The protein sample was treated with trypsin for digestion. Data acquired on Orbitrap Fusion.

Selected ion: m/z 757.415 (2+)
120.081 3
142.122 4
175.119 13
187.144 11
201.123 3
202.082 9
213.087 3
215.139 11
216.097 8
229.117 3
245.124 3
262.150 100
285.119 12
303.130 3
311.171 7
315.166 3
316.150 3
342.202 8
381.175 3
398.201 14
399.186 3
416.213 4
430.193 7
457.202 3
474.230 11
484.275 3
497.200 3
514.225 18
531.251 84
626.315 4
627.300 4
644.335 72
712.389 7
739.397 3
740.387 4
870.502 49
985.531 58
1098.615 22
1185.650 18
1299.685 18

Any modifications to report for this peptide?
The answer is no.

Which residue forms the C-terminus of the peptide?
Arginine (R).

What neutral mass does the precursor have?
Take the m/z, subtract 1.00728, multiply what remains by 2, and you get 1512.815 Da.

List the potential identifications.
LTNSLDLLIGPDSR (prob. 99%)

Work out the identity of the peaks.
y1 (175.119); a2 (187.144); int SL (201.123); int NS (202.082); int PD (213.087); b2 (215.139); int TN (216.097); int LD (229.117); y2-NH3 (245.124); y2 (262.150); int TNS-H2O (285.119); int TNS (303.130); b3-H2O (311.171); int NSL (315.166); int SLD (316.150); int LDL (342.202); b4-H2O (398.201); b4-NH3 (399.186); b4 (416.213); int NSLD (430.193); y4-NH3 (457.202); y4 (474.230); y5-NH3 (514.225); y5 (531.251); b6-H2O (626.315); b6-NH3 (627.300); b7-H2O (739.397); b7-NH3 (740.387); y9 (985.531); y10 (1098.615); y11 (1185.650); y12 (1299.685)